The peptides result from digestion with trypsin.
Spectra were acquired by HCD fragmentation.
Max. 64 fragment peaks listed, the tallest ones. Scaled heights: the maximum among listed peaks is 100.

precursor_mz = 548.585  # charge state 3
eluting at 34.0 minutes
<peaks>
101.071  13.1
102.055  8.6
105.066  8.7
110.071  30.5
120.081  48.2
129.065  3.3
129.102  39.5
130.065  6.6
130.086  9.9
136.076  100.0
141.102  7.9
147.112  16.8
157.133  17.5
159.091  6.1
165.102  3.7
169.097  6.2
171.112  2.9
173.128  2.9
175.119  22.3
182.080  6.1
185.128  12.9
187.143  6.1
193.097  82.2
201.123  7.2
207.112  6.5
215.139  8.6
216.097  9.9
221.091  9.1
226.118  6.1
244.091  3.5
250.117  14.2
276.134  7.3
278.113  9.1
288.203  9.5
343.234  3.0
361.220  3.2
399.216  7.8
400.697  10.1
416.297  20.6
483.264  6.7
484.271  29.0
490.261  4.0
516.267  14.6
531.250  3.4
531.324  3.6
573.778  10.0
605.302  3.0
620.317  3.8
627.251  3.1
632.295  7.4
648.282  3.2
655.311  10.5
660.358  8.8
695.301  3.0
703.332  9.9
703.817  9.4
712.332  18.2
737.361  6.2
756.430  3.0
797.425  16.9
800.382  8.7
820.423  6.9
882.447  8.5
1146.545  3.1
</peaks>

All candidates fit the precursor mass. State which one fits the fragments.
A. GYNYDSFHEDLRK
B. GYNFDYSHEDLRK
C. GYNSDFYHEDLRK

Candidate A.

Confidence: 99%
Peak labels:
102.055,imm E
110.071,imm H
120.081,imm F
129.102,y1-H2O
130.086,y1-NH3
136.076,imm Y
147.112,y1
193.097,a2
221.091,b2
250.117,int. YN-CO
278.113,int. YN
399.216,y6++
416.297,y3
516.267,y8++
531.324,y4
573.778,y9++
655.311,y10++
703.332,y11-H2O++
703.817,y11-NH3++
712.332,y11++
797.425,y6
1146.545,y9